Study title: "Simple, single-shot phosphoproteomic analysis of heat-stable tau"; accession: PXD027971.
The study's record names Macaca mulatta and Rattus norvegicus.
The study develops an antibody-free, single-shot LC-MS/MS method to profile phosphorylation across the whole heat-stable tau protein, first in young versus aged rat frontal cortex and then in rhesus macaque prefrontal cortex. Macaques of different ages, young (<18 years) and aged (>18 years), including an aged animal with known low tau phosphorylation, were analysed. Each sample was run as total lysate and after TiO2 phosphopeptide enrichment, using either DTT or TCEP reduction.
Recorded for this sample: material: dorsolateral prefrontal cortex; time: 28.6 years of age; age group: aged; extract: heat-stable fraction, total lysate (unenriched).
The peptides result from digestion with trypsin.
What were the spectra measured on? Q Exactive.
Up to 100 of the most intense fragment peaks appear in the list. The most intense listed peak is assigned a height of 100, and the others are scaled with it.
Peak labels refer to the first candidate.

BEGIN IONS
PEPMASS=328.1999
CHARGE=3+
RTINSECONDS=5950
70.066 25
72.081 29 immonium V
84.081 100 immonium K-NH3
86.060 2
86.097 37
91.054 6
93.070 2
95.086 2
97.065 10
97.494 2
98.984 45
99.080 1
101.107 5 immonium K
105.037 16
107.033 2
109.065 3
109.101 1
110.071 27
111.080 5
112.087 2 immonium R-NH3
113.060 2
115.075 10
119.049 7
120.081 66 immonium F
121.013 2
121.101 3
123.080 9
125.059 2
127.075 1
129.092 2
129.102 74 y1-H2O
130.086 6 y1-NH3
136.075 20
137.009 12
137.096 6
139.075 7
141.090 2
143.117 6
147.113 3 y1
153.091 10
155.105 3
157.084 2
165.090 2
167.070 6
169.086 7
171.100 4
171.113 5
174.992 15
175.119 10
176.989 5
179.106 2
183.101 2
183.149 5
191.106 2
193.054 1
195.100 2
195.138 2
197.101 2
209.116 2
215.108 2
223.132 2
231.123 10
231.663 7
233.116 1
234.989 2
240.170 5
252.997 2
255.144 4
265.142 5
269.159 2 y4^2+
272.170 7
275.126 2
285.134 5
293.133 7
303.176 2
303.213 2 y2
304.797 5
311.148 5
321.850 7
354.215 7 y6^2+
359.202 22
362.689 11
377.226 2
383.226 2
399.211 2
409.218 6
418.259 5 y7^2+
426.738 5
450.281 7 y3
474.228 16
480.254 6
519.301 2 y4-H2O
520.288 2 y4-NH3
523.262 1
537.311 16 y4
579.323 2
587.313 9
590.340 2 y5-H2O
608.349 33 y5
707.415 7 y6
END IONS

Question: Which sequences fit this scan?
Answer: FKVASFRK, 0.99

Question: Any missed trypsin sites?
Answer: Missed cleavages: 2; C-terminal to K2 and R7.

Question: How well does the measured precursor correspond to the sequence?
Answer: The error is +1.9 ppm relative to the theoretical m/z of 328.1993.

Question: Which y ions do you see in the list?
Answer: y1, y2, y3, y4, y5, y6 and y7.